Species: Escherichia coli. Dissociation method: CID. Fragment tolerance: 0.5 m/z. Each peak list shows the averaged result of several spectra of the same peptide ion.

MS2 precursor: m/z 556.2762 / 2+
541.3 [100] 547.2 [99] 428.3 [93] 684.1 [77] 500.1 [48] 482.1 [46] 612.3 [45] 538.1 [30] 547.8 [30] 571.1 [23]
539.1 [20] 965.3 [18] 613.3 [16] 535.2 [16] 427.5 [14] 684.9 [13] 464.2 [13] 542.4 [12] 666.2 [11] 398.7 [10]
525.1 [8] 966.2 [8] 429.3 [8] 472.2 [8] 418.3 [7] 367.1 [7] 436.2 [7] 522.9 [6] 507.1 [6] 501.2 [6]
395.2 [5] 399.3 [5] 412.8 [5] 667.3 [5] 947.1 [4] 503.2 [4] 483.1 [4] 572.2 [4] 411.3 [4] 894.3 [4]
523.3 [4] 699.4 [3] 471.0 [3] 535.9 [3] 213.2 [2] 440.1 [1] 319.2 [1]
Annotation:
398.7 → y8 2+
427.5 → y9 2+
428.3 → y4
429.3 → y4 M+1
482.1 → b5-H2O
483.1 → b5-H2O M+1
500.1 → b5
501.2 → b5 M+1
523.3 → y5-H2O
541.3 → y5
542.4 → y5 M+1
547.2 → precursor-H2O 2+
571.1 → b6
572.2 → b6 M+1
612.3 → y6
613.3 → y6 M+1
666.2 → b7-H2O
667.3 → b7-H2O M+1
684.1 → b7
684.9 → b7 M+1
699.4 → y7
894.3 → b9
965.3 → b10
966.2 → b10 M+1
Sequence: C[Pyro-carbamidomethyl]DGPSALPLAK
Chance of being right: 99%
Modifications: cyclised carbamidomethylation on C1 | Share of listed intensity explained: 78% | Protein match: 2-dehydro-3-deoxyphosphooctonate aldolase (kdsA, P0A715) | Position in protein: 249-259 | Protein's organism: Escherichia coli | Order not shown by the fragments: C1-D2, P8-L9